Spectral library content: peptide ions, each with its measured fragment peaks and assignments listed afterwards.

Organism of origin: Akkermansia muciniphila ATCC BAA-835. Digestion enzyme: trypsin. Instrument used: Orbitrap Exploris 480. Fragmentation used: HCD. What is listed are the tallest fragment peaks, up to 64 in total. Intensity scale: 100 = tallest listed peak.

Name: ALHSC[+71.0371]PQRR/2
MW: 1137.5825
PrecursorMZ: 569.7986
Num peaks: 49
110.071 26 immonium H
112.087 8 immonium R-NH3
142.399 2
157.134 8 a2
175.119 39 y1
180.076 3
251.151 3 internal LH
304.176 6 b3-H2O
322.188 28 b3
382.531 3
399.685 5
409.215 11 b4
411.392 3
456.731 5
460.217 15
468.729 4 y7-H2O(2+)
469.224 60 y7-NH3(2+)
477.737 47 y7(2+)
482.740 3 b8(2+)
517.289 3
525.770 5 y8-NH3(2+)
534.276 15 y8(2+)
539.304 14 y4-NH3
539.782 9
541.278 4
543.765 5
548.790 8
552.274 17
554.792 4
555.273 5 a5
556.328 9 y4
560.789 24 p-H2O(2+)
561.286 100 p-NH3(2+)
583.265 9 b5
645.889 3
661.307 3
713.351 11 y5-NH3
730.377 6 y5
739.369 3
757.367 5
800.385 34 y6-NH3
817.407 12 y6
832.385 3
922.468 3
937.449 9 y7-NH3
964.477 20 b8
965.497 7
982.486 22
1159.190 4
How sure: 90%